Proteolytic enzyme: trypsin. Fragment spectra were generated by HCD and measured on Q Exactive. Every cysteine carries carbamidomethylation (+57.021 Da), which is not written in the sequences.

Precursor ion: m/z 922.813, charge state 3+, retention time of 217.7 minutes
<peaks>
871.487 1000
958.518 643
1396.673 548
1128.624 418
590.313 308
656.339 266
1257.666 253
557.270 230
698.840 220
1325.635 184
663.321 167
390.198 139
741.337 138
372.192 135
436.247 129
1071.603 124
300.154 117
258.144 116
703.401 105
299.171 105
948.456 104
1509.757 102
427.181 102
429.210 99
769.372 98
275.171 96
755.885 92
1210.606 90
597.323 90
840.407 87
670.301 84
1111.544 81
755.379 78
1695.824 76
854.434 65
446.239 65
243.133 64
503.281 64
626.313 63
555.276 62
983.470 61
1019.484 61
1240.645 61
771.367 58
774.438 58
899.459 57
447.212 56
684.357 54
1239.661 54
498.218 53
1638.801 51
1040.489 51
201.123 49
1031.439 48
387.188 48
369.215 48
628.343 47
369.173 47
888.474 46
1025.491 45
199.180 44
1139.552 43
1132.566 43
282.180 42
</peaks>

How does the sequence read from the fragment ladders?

The 3+ precursor at m/z 922.813 corresponds to a neutral mass of 2765.417 Da.

With water plus a proton (19.018) as the starting point, the y ladder from the C-terminus reads:
y2 275.171: +256.153 = a gap (could be K + Q, in either order)
y3 390.198: +115.027 = D
y4 503.281: +113.083 = L/I
y5 590.313: +87.032 = S
y6 703.401: +113.088 = L/I
y7 774.438: +71.037 = A
y8 871.487: +97.049 = P
y9 958.518: +87.031 = S
y10 1071.603: +113.085 = L/I
y11 1128.624: +57.021 = G
y12 1257.666: +129.042 = E
Delta (MH+ - last y): 1508.76 = a gap that this step does not resolve

b-ion ladder, read starting at the N-terminus, from a single proton (1.007):
b? 372.192: +371.185 = a gap that this step does not resolve
b? 429.210: +57.018 = G
b? 557.270: +128.060 = Q
b? 656.339: +99.069 = V
b? 771.367: +115.028 = D
b? 899.459: +128.092 = K
b? 1111.544: +212.085 = a gap (could be D + P, in either order)
b? 1210.606: +99.062 = V
b? 1325.635: +115.029 = D
b? 1396.673: +71.038 = A
b? 1509.757: +113.084 = L/I
b? 1638.801: +129.044 = E
b? 1695.824: +57.023 = G

Together the steps give (371.185 Da)GQVDK(212.085 Da)VDALEGLSPALSLD(256.153 Da), with each open stretch written as its mass. L is written for L/I.

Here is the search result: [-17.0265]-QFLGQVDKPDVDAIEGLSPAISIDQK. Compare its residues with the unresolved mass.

- [-17.0265]-QFL: calculated 371.185, observed 371.185
- PD: calculated 212.080, observed 212.085
- QK: calculated 256.154, observed 256.153
Total: 2765.412 Da calculated, 2765.417 Da from the precursor.

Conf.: 0.99
Peak annotations:
201.123  int. LS
243.133  int. IE
258.144  y2-NH3
275.171  y2
282.180  int. PAI
299.171  int. LGQ
300.154  int. DAI
369.215  int. LSPA
372.192  b3
387.188  int. EGLS
390.198  y3
427.181  int. PDVD
429.210  b4
436.247  y8 2+
446.239  int. FLGQ
498.218  int. PDVDA
503.281  y4
557.270  b5
590.313  y5
597.323  int. PAISID
628.343  a6
656.339  b6
663.321  b12 2+
698.840  b13 2+
703.401  y6
755.379  b14 2+
755.885  b14 2+ isotope
771.367  b7
774.438  y7
871.487  y8
899.459  b8
958.518  y9
1071.603  y10
1111.544  b10
1128.624  y11
1132.566  b22 2+
1210.606  b11
1239.661  y12-H2O
1240.645  y12-NH3
1257.666  y12
1325.635  b12
1396.673  b13
1509.757  b14
1638.801  b15
1695.824  b16